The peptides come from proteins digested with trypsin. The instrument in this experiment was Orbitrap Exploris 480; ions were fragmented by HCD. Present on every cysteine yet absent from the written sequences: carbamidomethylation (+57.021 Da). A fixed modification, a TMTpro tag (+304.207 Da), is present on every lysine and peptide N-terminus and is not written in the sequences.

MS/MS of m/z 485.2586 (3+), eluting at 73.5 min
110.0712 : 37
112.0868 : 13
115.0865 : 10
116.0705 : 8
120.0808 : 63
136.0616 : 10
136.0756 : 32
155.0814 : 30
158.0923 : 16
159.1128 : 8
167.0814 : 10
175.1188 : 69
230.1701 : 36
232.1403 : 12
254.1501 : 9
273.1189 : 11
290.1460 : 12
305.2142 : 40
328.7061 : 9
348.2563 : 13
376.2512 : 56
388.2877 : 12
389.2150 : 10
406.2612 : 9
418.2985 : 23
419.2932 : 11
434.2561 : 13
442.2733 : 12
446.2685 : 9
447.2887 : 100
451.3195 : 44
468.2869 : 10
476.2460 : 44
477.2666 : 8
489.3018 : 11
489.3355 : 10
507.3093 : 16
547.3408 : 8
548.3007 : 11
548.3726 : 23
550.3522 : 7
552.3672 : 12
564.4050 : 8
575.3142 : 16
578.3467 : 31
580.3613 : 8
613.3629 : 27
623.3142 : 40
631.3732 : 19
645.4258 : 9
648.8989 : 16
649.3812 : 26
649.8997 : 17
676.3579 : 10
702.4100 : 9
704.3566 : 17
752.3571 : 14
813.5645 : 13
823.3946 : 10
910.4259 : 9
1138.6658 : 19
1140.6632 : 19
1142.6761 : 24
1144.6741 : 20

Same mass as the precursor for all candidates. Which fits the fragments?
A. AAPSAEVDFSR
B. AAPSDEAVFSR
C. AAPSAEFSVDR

AAPSAEFSVDR (C). Matched fragment ions of the b and y series: 9 for A, 6 for B and 12 for C.

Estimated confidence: firm
Explained peaks: 175.1188 is y1, 290.1460 is y2, 389.2150 is y3, 476.2460 is y4, 623.3142 is y5, 752.3571 is y6, 823.3946 is y7, 910.4259 is y8, 376.2512 is b1, 447.2887 is b2, 631.3732 is b4, 702.4100 is b5, 158.0923 is y1-NH3, 273.1189 is y2-NH3, 613.3629 is b4-H2O, 348.2563 is a1, 419.2932 is a2, 112.0868 is immonium R-NH3, 120.0808 is immonium F, 305.2142 is whole tag